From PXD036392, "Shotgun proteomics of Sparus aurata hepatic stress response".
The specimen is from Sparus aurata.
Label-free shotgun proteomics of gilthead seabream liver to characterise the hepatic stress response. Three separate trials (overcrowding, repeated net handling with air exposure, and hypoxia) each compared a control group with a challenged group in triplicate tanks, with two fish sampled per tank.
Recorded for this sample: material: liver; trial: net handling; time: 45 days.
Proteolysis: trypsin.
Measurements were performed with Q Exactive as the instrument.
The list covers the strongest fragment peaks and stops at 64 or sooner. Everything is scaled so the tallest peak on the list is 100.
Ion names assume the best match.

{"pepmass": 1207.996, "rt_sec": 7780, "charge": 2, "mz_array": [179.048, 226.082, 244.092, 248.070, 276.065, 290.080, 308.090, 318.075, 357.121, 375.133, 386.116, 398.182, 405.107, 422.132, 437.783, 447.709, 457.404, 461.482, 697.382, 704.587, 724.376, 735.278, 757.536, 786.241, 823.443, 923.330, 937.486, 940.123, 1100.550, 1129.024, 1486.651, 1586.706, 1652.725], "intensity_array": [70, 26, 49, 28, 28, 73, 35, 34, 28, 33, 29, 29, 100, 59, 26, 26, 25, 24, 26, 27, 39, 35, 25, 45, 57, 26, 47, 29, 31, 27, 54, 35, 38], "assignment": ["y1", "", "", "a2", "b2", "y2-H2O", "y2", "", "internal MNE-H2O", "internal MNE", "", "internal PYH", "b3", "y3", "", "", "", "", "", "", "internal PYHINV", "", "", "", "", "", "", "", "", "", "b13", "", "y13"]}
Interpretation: C[+57.0215]DEMGGIPYHINVVNYMNEC[+57.0215] (90%)
Modifications: carbamidomethylation on C1 and carbamidomethylation on C20; Formula: C101H151N27O34S4; Intensity explained: 49%; Bond coverage: 7 of 19; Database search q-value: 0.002; Protein's organism: Sparus aurata; Neutral mass: 2413.977 Da